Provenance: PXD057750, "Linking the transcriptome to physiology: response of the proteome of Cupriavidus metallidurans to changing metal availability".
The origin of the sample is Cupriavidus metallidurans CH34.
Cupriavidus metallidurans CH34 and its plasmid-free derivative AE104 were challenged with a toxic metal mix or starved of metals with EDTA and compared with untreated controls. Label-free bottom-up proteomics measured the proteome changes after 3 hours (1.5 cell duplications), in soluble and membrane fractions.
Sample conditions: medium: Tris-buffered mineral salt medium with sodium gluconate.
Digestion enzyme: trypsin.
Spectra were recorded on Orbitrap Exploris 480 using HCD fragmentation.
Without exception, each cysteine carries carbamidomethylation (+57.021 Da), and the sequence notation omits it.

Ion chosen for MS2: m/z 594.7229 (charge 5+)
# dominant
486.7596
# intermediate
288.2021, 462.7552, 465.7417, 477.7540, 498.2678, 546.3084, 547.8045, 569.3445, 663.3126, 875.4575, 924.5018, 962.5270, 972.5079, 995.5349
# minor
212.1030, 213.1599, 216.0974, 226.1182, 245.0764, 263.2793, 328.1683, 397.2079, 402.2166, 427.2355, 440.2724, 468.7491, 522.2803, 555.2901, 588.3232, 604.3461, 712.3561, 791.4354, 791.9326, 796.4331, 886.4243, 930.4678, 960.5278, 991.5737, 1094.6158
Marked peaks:
- y8^2, 462.7552
- y9, 995.5349
- y9^2, 498.2678
- y8, 924.5018
- y10^2, 547.8045
- b5, 569.3445
- y15^2+i, 791.9326
- y10, 1094.6158
- y15^2, 791.4354
- y11^2, 604.3461
- y4, 555.2901
- internal PMVV, 427.2355
- internal PMV, 328.1683
- y6, 796.4331
- y3, 440.2724
First choice: KLPMVVLTNAYSASASEIVAGALQDHKR
Conf.: good, 90%
Alternative assignments: none found
Elemental formula: C130H217N37O40S
Error: -0.8 ppm
Bond coverage: 9 of 27
Protein: C-terminal processing peptidase (ctpA, Q1LRU0)
Protein positions: 302-329
Taxon: Cupriavidus metallidurans
Stretches of unproven order: K1-V5, V6-A13, S14-E17, G21-A22, L23-Q24, H26-R28